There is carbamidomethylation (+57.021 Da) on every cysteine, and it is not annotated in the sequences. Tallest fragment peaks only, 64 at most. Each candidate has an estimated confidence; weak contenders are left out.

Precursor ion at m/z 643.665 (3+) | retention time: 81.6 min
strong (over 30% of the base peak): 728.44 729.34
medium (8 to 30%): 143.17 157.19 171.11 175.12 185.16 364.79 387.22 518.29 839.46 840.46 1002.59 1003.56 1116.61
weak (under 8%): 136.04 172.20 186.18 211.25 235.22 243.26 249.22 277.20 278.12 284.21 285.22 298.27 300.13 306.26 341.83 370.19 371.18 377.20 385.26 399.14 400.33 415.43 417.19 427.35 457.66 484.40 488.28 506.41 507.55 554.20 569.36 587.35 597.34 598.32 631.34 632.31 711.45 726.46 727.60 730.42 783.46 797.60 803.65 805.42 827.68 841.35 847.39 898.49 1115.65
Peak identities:
y6	728.44
y6 isotope	729.34
a10	1003.56
b2	185.16
y4	518.29
y3	387.22
y6^2	364.79
a2	157.19
y1	175.12
b6	597.34
y3-NH3	370.19
y5	631.34
b5	484.40
b3	298.27
b8	797.60
y8	898.49
b4	427.35
b7	726.46
a6	569.36
Peptide: ALIEGIEASM(ox)AVPLMPDR [0.99]
Modifications: oxidation on M10; Matched intensity: 54%; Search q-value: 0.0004; Precursor neutral mass: 1927.973 Da; Order taken from the database: A1-L2, S9-M10, A11-V12, P16-D17

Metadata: Sample details: organism: Salmonella enterica serovar Typhimurium; material: cells; medium: M9CA medium with glucose. Peptides were generated by digestion with trypsin. The mass spectrometer was Orbitrap Fusion Lumos. Fragment masses are of low resolution, good to about 0.5 m/z.